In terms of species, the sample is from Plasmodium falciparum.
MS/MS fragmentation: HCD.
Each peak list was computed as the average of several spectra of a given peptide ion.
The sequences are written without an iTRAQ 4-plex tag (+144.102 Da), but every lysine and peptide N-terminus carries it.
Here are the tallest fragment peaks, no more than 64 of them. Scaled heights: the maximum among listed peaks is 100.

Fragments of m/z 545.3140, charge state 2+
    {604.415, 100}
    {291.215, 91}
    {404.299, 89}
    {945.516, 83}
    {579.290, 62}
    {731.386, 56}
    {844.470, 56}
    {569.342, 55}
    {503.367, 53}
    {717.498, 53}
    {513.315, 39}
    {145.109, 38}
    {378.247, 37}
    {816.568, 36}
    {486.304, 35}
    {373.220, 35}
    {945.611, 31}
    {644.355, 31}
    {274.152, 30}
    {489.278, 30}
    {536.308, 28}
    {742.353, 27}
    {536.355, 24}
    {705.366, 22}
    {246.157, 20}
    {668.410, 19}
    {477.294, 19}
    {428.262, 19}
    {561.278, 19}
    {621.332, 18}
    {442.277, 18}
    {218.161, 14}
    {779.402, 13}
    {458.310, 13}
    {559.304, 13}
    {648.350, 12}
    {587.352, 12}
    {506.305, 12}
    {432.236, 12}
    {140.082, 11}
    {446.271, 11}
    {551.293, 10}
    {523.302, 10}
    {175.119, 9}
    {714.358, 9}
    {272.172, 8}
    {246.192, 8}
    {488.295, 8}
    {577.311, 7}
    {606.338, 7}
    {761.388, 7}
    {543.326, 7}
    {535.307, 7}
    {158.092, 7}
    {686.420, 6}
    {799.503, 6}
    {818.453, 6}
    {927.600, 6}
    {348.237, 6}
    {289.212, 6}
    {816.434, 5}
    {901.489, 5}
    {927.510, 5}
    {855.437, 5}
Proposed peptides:
  TLSMAGIPR [99%]
Molecular formula: C44[13C]3H84N13[15N]O13S | Backbone bonds with an ion: 8 of 8 | Residues whose order the peaks leave open: none
Peak labels:
ion	m/z
intact tag	145.109
y1-17	158.092
y1	175.119
a1	218.161
b1	246.157
y2	272.172
b3-18	428.262
y4	442.277
b3	446.271
y5	513.315
p-18^2+	536.308
b4-18	559.304
b4	577.311
y6	644.355
b5	648.350
b6	705.366
y7-17	714.358
y7	731.386
b7	818.453
y8	844.470